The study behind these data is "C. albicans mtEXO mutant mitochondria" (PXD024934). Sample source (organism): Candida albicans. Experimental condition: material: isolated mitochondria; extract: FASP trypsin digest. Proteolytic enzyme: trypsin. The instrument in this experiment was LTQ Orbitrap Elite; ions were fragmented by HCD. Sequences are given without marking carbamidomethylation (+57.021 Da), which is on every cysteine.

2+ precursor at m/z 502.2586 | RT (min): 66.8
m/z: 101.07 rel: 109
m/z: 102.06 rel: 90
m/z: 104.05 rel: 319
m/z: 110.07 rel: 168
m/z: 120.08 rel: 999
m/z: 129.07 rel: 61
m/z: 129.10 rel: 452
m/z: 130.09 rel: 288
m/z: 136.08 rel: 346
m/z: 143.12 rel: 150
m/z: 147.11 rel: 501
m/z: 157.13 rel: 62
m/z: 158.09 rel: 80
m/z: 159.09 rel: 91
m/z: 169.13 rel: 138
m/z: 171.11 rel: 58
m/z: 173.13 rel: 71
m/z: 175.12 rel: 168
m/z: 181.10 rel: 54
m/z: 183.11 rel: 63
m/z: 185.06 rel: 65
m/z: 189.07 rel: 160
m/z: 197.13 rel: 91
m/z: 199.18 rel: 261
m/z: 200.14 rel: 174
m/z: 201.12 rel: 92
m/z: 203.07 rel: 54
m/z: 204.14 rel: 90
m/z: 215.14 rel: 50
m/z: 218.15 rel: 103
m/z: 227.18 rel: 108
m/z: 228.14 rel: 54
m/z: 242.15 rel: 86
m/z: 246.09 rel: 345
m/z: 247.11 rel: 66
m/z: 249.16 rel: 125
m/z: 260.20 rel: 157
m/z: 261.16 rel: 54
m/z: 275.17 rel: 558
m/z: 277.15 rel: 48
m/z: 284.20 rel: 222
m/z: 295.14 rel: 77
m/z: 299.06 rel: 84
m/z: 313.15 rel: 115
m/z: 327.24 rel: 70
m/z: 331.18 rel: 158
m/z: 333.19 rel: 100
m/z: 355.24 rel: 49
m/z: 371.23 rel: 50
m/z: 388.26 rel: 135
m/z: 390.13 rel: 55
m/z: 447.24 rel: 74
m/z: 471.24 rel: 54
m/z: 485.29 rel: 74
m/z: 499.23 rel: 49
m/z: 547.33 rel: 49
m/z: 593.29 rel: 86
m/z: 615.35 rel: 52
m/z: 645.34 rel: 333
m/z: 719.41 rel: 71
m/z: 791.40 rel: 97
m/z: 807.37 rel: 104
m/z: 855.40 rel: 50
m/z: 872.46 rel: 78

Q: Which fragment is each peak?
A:
ion	m/z
y1	147.11
y2	333.19
y3	447.24
y5	645.34
y8	872.46
b2	189.07
b3	246.09
y1-18	129.10
y1-17	130.09
internal-GGI	228.14
internal-PTN-18	295.14
internal-PTN	313.15
M immonium	104.05
W immonium	159.09

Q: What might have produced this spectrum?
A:
1) MGGIPTNWK [confident, 99%]